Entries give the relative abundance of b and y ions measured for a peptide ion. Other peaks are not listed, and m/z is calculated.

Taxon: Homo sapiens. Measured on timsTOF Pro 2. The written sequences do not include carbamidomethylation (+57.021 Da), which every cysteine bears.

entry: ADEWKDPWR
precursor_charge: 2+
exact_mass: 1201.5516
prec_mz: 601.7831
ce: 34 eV
mz_array: [316.114,361.198,458.251,502.193,573.278,630.288,701.373,745.315,842.368,887.452,1028.447]
intensity_array: [35,38,100,41,44,32,88,30,21,53,21]
ion: ["b3","y2","y3","b4","y4","b5","y5","b6","b7","y6","b8"]

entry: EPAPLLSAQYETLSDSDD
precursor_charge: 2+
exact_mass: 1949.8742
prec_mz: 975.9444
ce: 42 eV
mz_array: [249.072,336.104,395.193,451.131,538.163,621.361,651.247,708.393,752.294,779.430,881.337,907.488,1044.400,1070.552,1172.459,1199.594,1243.496,1300.642,1330.528,1413.726]
intensity_array: [60,45,47,29,100,33,38,59,38,38,58,64,17,27,23,27,21,40,32,33]
ion: ["y2","y3","b4","y4","y5","b6","y6","b7","y7","b8","y8","b9","y9","b10","y10","b11","y11","b12","y12","b13"]

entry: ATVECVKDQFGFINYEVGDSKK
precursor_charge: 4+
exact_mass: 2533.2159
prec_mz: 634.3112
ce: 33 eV
mz_array: [362.240,401.203,477.267,520.256,534.288,576.798,618.290,633.357,650.333,660.302,678.843,691.824,748.366,762.399,788.397,873.920,925.463,1029.485,1039.505,1356.679]
intensity_array: [70,49,69,48,100,60,38,54,40,35,72,41,28,97,40,36,39,16,79,31]
ion: ["y3","b4","y4","y9^2","y5","y10^2","b11^2","y6","y11^2","b6","y12^2","b12^2","b13^2","y7","b7","y15^2","y8","b18^2","y9","y12"]

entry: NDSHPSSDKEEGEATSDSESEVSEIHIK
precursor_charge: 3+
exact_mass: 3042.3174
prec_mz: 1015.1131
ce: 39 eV
mz_array: [454.168,510.340,629.320,706.782,825.483,1459.691]
intensity_array: [48,46,100,58,63,30]
ion: ["b4","y4","y11^2","b13^2","y7","y13"]

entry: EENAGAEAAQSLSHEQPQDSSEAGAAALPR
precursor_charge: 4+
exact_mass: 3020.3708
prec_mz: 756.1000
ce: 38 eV
mz_array: [272.172,373.135,385.256,444.173,456.293,501.194,527.330,572.231,598.367,655.389,685.339,701.274,726.426,749.368,772.311,826.861,843.348,855.468,882.419,942.500,982.477,1025.993,1029.532,1040.446,1058.438,1144.559]
intensity_array: [33,31,62,27,41,40,100,32,28,27,75,27,43,33,59,43,15,41,24,27,19,30,15,28,14,25]
ion: ["y2","b3","y3","b4","y4","b5","y5","b6","y6","y7","y14^2","b7","y8","y15^2","b8","b16^2","b9","y9","y17^2","y10","y19^2","y20^2","y11","b20^2","b11","y12"]

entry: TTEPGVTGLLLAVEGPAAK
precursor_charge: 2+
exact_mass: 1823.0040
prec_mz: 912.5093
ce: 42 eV
mz_array: [332.145,443.261,572.304,585.288,671.372,686.336,742.409,743.357,855.493,856.441,968.578,969.525,1082.609,1138.683,1239.731,1338.799,1395.821,1492.873]
intensity_array: [49,54,35,100,43,27,44,32,42,38,49,30,45,40,49,39,37,4]
ion: ["b3","y5","y6","b6","y7","b7","y8","b8","y9","b9","y10","b10","b11","y12","y13","y14","y15","y16"]

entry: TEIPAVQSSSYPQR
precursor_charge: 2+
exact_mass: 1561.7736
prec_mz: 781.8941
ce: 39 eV
mz_array: [231.098,344.182,400.230,512.271,563.294,611.340,650.326,737.358,739.398,824.390,952.448,1051.517,1122.554,1219.607]
intensity_array: [41,48,52,29,31,29,43,38,41,58,100,26,31,56]
ion: ["b2","b3","y3","b5","y4","b6","y5","y6","b7","y7","y8","y9","y10","y11"]

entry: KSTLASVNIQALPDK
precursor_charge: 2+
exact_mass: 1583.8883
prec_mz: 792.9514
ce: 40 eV
mz_array: [359.193,501.303,784.456,898.499,914.531,1084.600,1155.637,1226.710]
intensity_array: [66,41,100,74,69,84,87,81]
ion: ["y3","b5","y7","y8","b9","y10","y11","b12"]

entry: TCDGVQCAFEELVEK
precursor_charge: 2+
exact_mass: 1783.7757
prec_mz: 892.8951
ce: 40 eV
mz_array: [377.113,434.134,488.308,533.202,617.350,746.393,892.329,964.499,1039.397,1252.588]
intensity_array: [43,100,16,60,54,46,37,54,39,33]
ion: ["b3","b4","y4","b5","y5","y6","b8","y8","b9","y10"]

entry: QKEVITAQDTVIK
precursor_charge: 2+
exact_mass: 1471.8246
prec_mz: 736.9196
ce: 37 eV
mz_array: [257.161,359.265,386.203,460.313,485.272,575.340,598.356,699.404,703.398,770.441,774.436,875.483,988.567,1013.526,1216.678]
intensity_array: [68,88,31,46,100,32,55,70,52,50,29,83,53,42,32]
ion: ["b2","y3","b3","y4","b4","y5","b5","b6","y6","b7","y7","y8","y9","b9","y11"]

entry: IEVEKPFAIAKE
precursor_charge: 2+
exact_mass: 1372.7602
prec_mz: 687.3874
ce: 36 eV
mz_array: [243.134,276.155,342.202,347.193,471.245,531.314,599.340,678.382,696.393,775.435,843.461,903.530,914.498,1027.582,1032.572,1098.619,1131.641]
intensity_array: [100,66,36,81,23,33,60,54,32,77,28,46,67,55,36,17,70]
ion: ["b2","y2","b3","y3","b4","y5","b5","y6","b6","y7","b7","y8","b8","b9","y9","b10","y10"]

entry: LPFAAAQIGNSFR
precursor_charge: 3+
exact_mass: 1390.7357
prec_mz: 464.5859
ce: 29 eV
mz_array: [322.187,358.213,409.219,429.250,500.287,523.262,571.324,580.284,693.368,699.382,821.426,869.488]
intensity_array: [31,54,62,45,100,64,67,51,59,57,53,34]
ion: ["y2","b3","y3","b4","b5","y4","b6","y5","y6","b7","y7","b9"]

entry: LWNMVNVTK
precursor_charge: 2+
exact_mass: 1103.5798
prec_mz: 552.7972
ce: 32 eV
mz_array: [300.171,414.214,461.272,691.381,805.424,991.503]
intensity_array: [33,24,33,50,100,41]
ion: ["b2","b3","y4","y6","y7","y8"]

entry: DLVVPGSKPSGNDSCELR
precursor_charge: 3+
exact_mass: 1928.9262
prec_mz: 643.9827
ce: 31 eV
mz_array: [229.118,328.187,427.255,567.746,577.276,631.793,664.308,703.820,752.346,801.881,851.415,950.400,1037.432,1134.484]
intensity_array: [35,40,38,18,19,28,31,33,100,36,41,16,22,18]
ion: ["b2","b3","b4","y10^2","y4","y11^2","y5","y13^2","y14^2","y15^2","y16^2","y8","y9","y10"]